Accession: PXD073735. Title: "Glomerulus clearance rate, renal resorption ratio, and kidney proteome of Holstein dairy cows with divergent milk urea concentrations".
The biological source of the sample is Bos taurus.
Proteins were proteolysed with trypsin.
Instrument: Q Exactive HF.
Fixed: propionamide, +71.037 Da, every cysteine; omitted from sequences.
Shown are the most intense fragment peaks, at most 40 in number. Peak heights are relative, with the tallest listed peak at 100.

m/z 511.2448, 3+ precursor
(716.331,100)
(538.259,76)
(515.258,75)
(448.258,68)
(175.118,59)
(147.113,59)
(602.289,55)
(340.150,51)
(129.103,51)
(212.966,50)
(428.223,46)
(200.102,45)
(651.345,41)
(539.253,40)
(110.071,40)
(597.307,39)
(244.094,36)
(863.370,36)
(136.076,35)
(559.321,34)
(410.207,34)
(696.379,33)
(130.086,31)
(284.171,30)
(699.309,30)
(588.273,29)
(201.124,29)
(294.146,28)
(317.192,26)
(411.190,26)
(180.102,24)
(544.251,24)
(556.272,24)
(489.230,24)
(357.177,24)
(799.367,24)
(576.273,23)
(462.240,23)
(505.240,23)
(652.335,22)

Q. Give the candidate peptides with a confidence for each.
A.
#1 QDLAQLM(ox)NSSGSHK | 0.99

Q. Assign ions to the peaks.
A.
716.331 → y7
538.259 → b5-H2O
515.258 → y5
147.113 → y1
602.289 → y6
340.150 → b3-NH3
129.103 → y1-H2O
428.223 → y4
200.102 → internal-AQ
651.345 → b6-H2O
110.071 → imm(H)
244.094 → b2
863.370 → y8
410.207 → b4-H2O
130.086 → y1-NH3
284.171 → y2
699.309 → y7-NH3
588.273 → y11(2+)
411.190 → b4-NH3
544.251 → y10-NH3(2+)
556.272 → b5
357.177 → b3
799.367 → b7-NH3
505.240 → precursor-H2O(3+)
652.335 → b6-NH3

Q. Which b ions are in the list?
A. b2, b3 and b5.

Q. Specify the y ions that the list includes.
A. y1, y2, y4, y5, y6, y7, y8 and y11.

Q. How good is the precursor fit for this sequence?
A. The m/z should be 511.2438 in theory, so the error is +1.9 ppm.